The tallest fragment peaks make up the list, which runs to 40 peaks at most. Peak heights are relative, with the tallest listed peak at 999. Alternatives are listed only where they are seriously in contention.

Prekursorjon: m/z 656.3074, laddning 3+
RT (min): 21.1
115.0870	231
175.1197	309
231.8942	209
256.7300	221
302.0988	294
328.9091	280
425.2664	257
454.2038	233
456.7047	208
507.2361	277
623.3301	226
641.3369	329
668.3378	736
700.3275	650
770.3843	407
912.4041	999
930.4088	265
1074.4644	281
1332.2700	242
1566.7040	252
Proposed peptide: EDARPVPQGSC[Carbamidomethyl]Q[Deamidated]SELHR (confidence 90%)
Elemental formula: C79H127N27O30S
Monoisotopic mass: 1965.8963 Da
Error: +2.1 ppm
Share of listed intensity explained: 62%
Bonds covered: 7 of 16
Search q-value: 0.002
Organism: Homo sapiens
Order taken from the database: E1-V6, P7-Q8, G9-S10, S13-E14, L15-H16
Peaks accounted for: 175.12 y1, 425.27 y3, 641.34 y5, 770.38 y6, 930.41 y7, 1074.46 y9, 668.34 b6, 623.33 y5-18, 912.40 y7-18, 456.70 y7-18^2, 454.20 b4-18

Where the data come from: Biological source: Homo sapiens. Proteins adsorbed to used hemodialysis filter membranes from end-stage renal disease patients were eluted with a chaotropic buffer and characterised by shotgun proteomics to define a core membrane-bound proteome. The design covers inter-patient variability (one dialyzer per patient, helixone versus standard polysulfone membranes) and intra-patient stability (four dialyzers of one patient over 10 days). Conditions of this sample: material: hemodialysis membrane eluate; clinical group: end stage renal disease; treatment: hemodialysis; extract: chaotropic buffer elution; time: day 9; method: Orbitrap Exploris 480 with FAIMS. Digestion was done with trypsin. The peptide ions were fragmented by HCD.